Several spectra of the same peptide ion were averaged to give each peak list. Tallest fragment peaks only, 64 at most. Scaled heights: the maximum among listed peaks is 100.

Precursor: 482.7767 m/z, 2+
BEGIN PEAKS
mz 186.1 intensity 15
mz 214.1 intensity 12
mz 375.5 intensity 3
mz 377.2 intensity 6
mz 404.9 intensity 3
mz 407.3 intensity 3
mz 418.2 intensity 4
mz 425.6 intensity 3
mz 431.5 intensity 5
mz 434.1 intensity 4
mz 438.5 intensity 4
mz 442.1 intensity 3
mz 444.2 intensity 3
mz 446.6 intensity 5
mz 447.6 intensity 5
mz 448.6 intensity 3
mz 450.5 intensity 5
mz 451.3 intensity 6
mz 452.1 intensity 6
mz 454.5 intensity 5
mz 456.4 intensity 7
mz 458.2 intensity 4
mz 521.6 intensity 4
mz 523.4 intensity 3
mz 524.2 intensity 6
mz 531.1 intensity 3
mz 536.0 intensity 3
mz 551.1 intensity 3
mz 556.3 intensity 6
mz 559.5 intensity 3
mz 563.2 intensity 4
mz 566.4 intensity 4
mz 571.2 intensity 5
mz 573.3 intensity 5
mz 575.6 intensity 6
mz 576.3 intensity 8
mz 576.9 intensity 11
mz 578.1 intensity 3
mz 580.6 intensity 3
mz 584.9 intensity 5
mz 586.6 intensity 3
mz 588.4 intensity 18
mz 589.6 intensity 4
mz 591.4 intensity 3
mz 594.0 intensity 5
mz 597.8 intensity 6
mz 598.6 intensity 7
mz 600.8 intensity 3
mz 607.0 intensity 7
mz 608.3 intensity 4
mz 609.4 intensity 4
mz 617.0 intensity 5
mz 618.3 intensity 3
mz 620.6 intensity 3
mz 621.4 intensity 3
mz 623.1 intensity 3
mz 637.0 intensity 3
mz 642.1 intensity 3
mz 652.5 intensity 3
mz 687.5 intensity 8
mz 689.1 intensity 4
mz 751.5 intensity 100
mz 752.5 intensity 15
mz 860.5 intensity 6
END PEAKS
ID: NVYGIASIK, probability 99%
Mods: none; Monoisotopic mass: 963.5389 Da; Share of listed intensity explained: 45%; Backbone bonds with an ion: 5 of 8; Protein: Peroxisomal ATPase pex6 (pex6, O13764)
Explained peaks:
m/z 418.2: y4
m/z 588.4: y6
m/z 751.5: y7
m/z 214.1: b2
m/z 377.2: b3
m/z 434.1: b4
m/z 618.3: b6
m/z 687.5: b7-H2O
m/z 186.1: a2
m/z 589.6: y6 isotope
m/z 752.5: y7 isotope

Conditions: Sample source (organism): Schizosaccharomyces pombe. Fragmentation technique: CID. Low-resolution MS/MS; allow 0.5 m/z on fragment masses.